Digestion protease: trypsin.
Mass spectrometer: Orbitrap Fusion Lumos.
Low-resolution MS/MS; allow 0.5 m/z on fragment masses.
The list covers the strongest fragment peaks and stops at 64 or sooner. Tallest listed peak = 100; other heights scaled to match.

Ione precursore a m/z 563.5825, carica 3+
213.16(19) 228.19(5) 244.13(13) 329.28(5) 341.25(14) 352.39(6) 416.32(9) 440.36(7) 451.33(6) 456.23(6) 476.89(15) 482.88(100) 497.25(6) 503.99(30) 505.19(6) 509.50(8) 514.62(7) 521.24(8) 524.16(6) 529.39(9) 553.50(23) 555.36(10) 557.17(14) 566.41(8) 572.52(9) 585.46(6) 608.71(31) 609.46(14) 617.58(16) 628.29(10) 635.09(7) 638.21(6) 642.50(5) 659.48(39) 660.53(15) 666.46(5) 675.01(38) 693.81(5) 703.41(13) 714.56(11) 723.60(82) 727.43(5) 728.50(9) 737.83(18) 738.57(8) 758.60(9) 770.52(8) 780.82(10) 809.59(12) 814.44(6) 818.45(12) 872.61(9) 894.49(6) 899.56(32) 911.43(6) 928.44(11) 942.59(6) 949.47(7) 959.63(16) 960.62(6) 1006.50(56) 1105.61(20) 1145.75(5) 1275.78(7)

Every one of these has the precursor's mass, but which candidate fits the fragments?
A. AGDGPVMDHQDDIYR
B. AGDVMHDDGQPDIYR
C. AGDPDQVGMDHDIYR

C, which is AGDPDQVGMDHDIYR.

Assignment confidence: almost certain, 99%
Labelled peaks: 451.33 y3; 566.41 y4; 703.41 y5; 352.39 y5++; 818.45 y6; 949.47 y7; 1006.50 y8; 503.99 y8++; 1105.61 y9; 617.58 y10++; 675.01 y11++; 723.60 y12++; 482.88 y12+++; 780.82 y13++; 809.59 y14++; 244.13 b3; 341.25 b4; 456.23 b5; 714.56 y12-H2O++; 553.50 y9++ or b11-H2O++